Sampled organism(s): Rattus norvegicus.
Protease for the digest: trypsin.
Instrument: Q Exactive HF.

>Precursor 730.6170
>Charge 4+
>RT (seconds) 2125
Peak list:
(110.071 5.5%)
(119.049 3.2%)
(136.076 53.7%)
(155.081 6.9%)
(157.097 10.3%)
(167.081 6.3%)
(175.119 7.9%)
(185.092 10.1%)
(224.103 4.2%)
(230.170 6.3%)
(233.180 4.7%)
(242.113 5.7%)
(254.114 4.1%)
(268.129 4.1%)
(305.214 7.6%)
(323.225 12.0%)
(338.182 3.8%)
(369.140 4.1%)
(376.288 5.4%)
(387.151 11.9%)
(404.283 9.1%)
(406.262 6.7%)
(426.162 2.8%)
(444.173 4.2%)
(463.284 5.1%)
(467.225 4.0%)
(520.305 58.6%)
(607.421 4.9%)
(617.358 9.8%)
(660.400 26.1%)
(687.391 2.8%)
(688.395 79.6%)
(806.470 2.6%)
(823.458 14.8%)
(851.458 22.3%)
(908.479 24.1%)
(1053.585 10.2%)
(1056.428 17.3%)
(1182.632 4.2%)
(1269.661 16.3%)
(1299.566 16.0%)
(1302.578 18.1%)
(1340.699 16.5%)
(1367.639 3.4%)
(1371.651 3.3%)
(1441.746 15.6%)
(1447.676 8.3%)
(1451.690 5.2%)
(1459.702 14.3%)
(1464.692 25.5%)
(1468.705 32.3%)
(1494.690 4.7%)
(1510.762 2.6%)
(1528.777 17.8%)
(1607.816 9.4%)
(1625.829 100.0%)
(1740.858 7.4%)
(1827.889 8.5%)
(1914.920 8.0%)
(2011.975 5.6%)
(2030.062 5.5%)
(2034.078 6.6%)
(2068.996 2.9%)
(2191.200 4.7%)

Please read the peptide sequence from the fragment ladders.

For precursor m/z 730.6170 and charge 4+: neutral mass 2918.439 Da.

Reading from the C-terminal end, the y series starts at water plus a proton (19.018):
y1 175.119: +156.101 = R
y2 607.421: +432.302 = K(+304.21)
y 1053.585: +446.164 = a stretch that the mass alone does not identify
y 1182.632: +129.047 = E
y 1269.661: +87.029 = S
y 1340.699: +71.038 = A
y 1441.746: +101.047 = T
y 1528.777: +87.031 = S
y 1625.829: +97.052 = P
y 1740.858: +115.029 = D
y 1827.889: +87.031 = S
y 1914.920: +87.031 = S
y 2011.975: +97.055 = P
y 2068.996: +57.021 = G
Final y -> MH+: 850.45 = a stretch that the mass alone does not identify

The b-ion series, read from the N-terminus, with a start of 1.007 (one proton):
b1 406.262: +405.255 = T with the terminal +304.21
b2 463.284: +57.022 = G
b3 520.305: +57.021 = G
b4 617.358: +97.053 = P
b5 688.395: +71.037 = A
b6 851.458: +163.063 = Y
b7 908.479: +57.021 = G

That gives (+304.21)-TGGPAYGPSSDPSTASE[446.164 Da]K(+304.21)R; these steps do not settle the rest.

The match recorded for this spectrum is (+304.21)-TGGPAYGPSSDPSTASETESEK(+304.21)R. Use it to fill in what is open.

TESE accounts for the 446.164 gap (calc. 446.165).
Peptide mass: 2918.439 Da (calculated).

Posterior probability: 99%
Fragment assignments: 1625.83 is y12; 688.40 is b5; 520.31 is b3; 136.08 is Y immonium; 660.40 is a5; 908.48 is b7; 851.46 is b6; 1528.78 is y11; 1340.70 is y9; 1269.66 is y8; 1441.75 is y10; 823.46 is a6; 387.15 is PSSD internal; 157.10 is PS-CO internal; 1053.59 is y6; 185.09 is PS internal; 617.36 is b4; 1607.82 is y12-H2O; 1827.89 is y14; 1914.92 is y15; 175.12 is y1; 305.21 is intact tag; 1740.86 is y13; 155.08 is GP internal; 406.26 is b1; 167.08 is PS-H2O internal; 242.11 is GPS internal; 2011.98 is y16; 463.28 is b2; 607.42 is y2; 1182.63 is y7; 224.10 is GPS-H2O internal; 2069.00 is y17; 1510.76 is y11-H2O; 806.47 is y4-NH3